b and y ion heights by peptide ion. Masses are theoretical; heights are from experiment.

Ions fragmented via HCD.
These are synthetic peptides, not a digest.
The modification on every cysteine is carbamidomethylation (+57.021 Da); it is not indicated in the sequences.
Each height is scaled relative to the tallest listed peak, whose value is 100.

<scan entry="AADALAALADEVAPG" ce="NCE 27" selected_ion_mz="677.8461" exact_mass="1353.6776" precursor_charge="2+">
<peak_list>
  <peak mz="143.08" intensity="1" ion="b2"/>
  <peak mz="173.09" intensity="100" ion="y2"/>
  <peak mz="244.13" intensity="12" ion="y3"/>
  <peak mz="258.11" intensity="3" ion="b3"/>
  <peak mz="329.15" intensity="6" ion="b4"/>
  <peak mz="442.23" intensity="8" ion="b5"/>
  <peak mz="513.27" intensity="10" ion="b6"/>
  <peak mz="584.30" intensity="13" ion="b7"/>
  <peak mz="697.39" intensity="12" ion="b8"/>
  <peak mz="768.43" intensity="7" ion="b9"/>
  <peak mz="771.39" intensity="1" ion="y8"/>
  <peak mz="883.45" intensity="3" ion="b10"/>
  <peak mz="1012.49" intensity="9" ion="b11"/>
  <peak mz="1111.56" intensity="7" ion="b12"/>
  <peak mz="1182.60" intensity="4" ion="b13"/>
</peak_list>
</scan>

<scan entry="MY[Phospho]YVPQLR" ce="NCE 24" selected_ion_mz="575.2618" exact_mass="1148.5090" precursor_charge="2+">
<peak_list>
  <peak mz="175.12" intensity="6" ion="y1"/>
  <peak mz="288.20" intensity="3" ion="y2"/>
  <peak mz="375.08" intensity="30" ion="b2"/>
  <peak mz="416.26" intensity="3" ion="y3"/>
  <peak mz="513.31" intensity="100" ion="y4"/>
  <peak mz="538.14" intensity="45" ion="b3"/>
  <peak mz="612.38" intensity="12" ion="y5"/>
  <peak mz="637.21" intensity="31" ion="b4"/>
  <peak mz="775.45" intensity="30" ion="y6"/>
  <peak mz="975.40" intensity="2" ion="b7"/>
  <peak mz="1018.48" intensity="12" ion="y7"/>
</peak_list>
</scan>

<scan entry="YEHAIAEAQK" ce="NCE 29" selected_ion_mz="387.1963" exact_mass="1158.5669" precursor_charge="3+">
<peak_list>
  <peak mz="147.11" intensity="50" ion="y1"/>
  <peak mz="215.59" intensity="4" ion="b3++"/>
  <peak mz="251.11" intensity="3" ion="b4++"/>
  <peak mz="273.65" intensity="2" ion="y5++"/>
  <peak mz="275.17" intensity="24" ion="y2"/>
  <peak mz="343.17" intensity="3" ion="b6++"/>
  <peak mz="346.21" intensity="72" ion="y3"/>
  <peak mz="430.17" intensity="100" ion="b3"/>
  <peak mz="434.24" intensity="11" ion="y8++"/>
  <peak mz="475.25" intensity="52" ion="y4"/>
  <peak mz="498.76" intensity="9" ion="y9++"/>
  <peak mz="501.21" intensity="80" ion="b4"/>
  <peak mz="546.29" intensity="92" ion="y5"/>
  <peak mz="614.29" intensity="29" ion="b5"/>
  <peak mz="659.37" intensity="17" ion="y6"/>
  <peak mz="685.33" intensity="15" ion="b6"/>
  <peak mz="730.41" intensity="24" ion="y7"/>
  <peak mz="814.37" intensity="5" ion="b7"/>
</peak_list>
</scan>

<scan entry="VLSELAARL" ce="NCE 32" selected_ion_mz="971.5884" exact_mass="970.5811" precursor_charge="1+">
<peak_list>
  <peak mz="213.16" intensity="32" ion="b2"/>
  <peak mz="300.19" intensity="18" ion="b3"/>
  <peak mz="429.23" intensity="75" ion="b4"/>
  <peak mz="430.28" intensity="33" ion="y4"/>
  <peak mz="542.32" intensity="40" ion="b5"/>
  <peak mz="543.36" intensity="100" ion="y5"/>
  <peak mz="613.36" intensity="24" ion="b6"/>
  <peak mz="840.49" intensity="92" ion="b8"/>
</peak_list>
</scan>

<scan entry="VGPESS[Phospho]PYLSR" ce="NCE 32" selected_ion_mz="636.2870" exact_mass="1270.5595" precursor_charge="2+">
<peak_list>
  <peak mz="157.10" intensity="7" ion="b2"/>
  <peak mz="175.12" intensity="35" ion="y1"/>
  <peak mz="254.15" intensity="3" ion="b3"/>
  <peak mz="262.15" intensity="23" ion="y2"/>
  <peak mz="375.24" intensity="10" ion="y3"/>
  <peak mz="558.24" intensity="75" ion="y9++"/>
  <peak mz="586.75" intensity="22" ion="y10++"/>
  <peak mz="635.35" intensity="100" ion="y5"/>
  <peak mz="802.35" intensity="11" ion="y6"/>
  <peak mz="889.38" intensity="30" ion="y7"/>
  <peak mz="1018.42" intensity="11" ion="y8"/>
  <peak mz="1115.48" intensity="7" ion="y9"/>
  <peak mz="1172.50" intensity="7" ion="y10"/>
</peak_list>
</scan>

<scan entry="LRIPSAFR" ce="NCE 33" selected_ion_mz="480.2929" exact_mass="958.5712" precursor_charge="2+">
<peak_list>
  <peak mz="175.12" intensity="57" ion="y1"/>
  <peak mz="270.19" intensity="24" ion="b2"/>
  <peak mz="289.16" intensity="10" ion="y5++"/>
  <peak mz="322.19" intensity="5" ion="y2"/>
  <peak mz="383.28" intensity="7" ion="b3"/>
  <peak mz="423.75" intensity="9" ion="y7++"/>
  <peak mz="567.36" intensity="9" ion="b5"/>
  <peak mz="577.31" intensity="100" ion="y5"/>
  <peak mz="638.40" intensity="44" ion="b6"/>
  <peak mz="690.39" intensity="56" ion="y6"/>
  <peak mz="785.47" intensity="26" ion="b7"/>
</peak_list>
</scan>

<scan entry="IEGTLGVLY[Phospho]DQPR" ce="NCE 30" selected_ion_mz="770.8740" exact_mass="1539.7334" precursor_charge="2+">
<peak_list>
  <peak mz="175.12" intensity="17" ion="y1"/>
  <peak mz="243.13" intensity="21" ion="b2"/>
  <peak mz="272.17" intensity="9" ion="y2"/>
  <peak mz="300.16" intensity="8" ion="b3"/>
  <peak mz="400.23" intensity="20" ion="y3"/>
  <peak mz="401.20" intensity="13" ion="b4"/>
  <peak mz="436.19" intensity="3" ion="y6++"/>
  <peak mz="515.26" intensity="9" ion="y4"/>
  <peak mz="758.29" intensity="28" ion="y5"/>
  <peak mz="871.37" intensity="59" ion="y6"/>
  <peak mz="970.44" intensity="26" ion="y7"/>
  <peak mz="1027.46" intensity="100" ion="y8"/>
  <peak mz="1140.54" intensity="35" ion="y9"/>
  <peak mz="1241.59" intensity="3" ion="y10"/>
  <peak mz="1298.61" intensity="27" ion="y11"/>
</peak_list>
</scan>

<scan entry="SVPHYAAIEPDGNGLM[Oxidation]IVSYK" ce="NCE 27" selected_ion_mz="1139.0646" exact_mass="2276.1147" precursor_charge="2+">
<peak_list>
  <peak mz="310.18" intensity="1" ion="y2"/>
  <peak mz="397.21" intensity="10" ion="y3"/>
  <peak mz="421.22" intensity="6" ion="b4"/>
  <peak mz="496.28" intensity="4" ion="y4"/>
  <peak mz="584.28" intensity="11" ion="b5"/>
  <peak mz="609.36" intensity="2" ion="y5"/>
  <peak mz="655.32" intensity="9" ion="b6"/>
  <peak mz="726.36" intensity="9" ion="b7"/>
  <peak mz="839.44" intensity="16" ion="b8"/>
  <peak mz="891.43" intensity="6" ion="b17++"/>
  <peak mz="968.48" intensity="26" ion="b9"/>
  <peak mz="1046.01" intensity="100" ion="y19++"/>
  <peak mz="1097.57" intensity="9" ion="y10"/>
  <peak mz="1309.65" intensity="28" ion="y12"/>
  <peak mz="1438.69" intensity="20" ion="y13"/>
  <peak mz="1551.77" intensity="7" ion="y14"/>
  <peak mz="1622.81" intensity="7" ion="y15"/>
  <peak mz="1693.85" intensity="10" ion="y16"/>
</peak_list>
</scan>